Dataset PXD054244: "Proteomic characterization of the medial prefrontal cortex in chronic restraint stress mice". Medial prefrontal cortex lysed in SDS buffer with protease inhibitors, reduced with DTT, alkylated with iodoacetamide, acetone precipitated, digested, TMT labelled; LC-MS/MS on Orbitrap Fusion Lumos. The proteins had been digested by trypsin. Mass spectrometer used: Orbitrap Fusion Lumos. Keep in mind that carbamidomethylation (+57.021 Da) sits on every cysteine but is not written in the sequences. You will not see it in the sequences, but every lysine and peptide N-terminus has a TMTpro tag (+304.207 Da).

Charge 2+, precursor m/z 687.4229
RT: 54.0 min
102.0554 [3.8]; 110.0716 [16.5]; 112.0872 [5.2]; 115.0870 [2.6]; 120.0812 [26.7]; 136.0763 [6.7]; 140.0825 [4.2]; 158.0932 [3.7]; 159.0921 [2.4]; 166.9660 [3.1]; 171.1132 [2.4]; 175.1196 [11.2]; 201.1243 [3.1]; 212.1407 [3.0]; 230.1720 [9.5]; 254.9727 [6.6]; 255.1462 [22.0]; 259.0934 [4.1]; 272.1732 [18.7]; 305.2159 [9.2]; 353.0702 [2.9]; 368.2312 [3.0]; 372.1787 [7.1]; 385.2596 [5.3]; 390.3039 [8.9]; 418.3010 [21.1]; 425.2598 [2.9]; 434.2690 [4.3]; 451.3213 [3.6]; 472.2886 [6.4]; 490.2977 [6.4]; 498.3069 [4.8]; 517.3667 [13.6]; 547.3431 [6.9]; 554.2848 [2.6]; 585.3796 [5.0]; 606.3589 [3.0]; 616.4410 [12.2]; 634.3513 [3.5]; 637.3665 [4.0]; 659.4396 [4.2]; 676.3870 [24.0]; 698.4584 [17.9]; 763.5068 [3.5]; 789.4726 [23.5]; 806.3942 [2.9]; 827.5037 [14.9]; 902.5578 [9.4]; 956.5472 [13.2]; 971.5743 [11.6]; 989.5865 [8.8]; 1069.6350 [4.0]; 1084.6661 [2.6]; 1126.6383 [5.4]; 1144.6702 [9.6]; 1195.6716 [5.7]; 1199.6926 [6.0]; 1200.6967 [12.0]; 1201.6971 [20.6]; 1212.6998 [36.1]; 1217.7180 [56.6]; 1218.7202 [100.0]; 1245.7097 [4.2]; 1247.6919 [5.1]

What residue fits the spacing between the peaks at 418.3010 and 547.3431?
The two peaks differ by 129.0421; this matches glutamate (E), residue mass 129.0426.

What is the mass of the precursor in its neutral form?
Mass (neutral) 1372.831 Da, computed as (m/z − 1.00728) × 2.

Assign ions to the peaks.
- b3, 676.3870
- b4, 789.4726
- y2-NH3, 255.1462
- b1, 418.3010
- y2, 272.1732
- y6, 698.4584
- y7, 827.5037
- y8, 956.5472
- b6-H2O, 971.5743
- y1, 175.1196
- b5, 902.5578
- whole tag, 305.2159
- a1, 390.3039
- b6, 989.5865
- EEL internal, 372.1787
- b2, 547.3431
- y4, 472.2886
- y3, 385.2596
- imm R-NH3, 112.0872
- y5, 585.3796
- imm E, 102.0554
- y1-NH3, 158.0932
- y3-NH3, 368.2312
- b7-H2O, 1084.6661

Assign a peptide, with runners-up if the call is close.
IEELLSLPR
Est. probability: 99%

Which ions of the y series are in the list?
y1, y2, y3, y4, y5, y6, y7 and y8.

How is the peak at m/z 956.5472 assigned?
Ion: y8. m/z: 956.5472. Corresponds to the last 8 residues (EELLSLPR), charge 1+.

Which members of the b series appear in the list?
b1, b2, b3, b4, b5 and b6.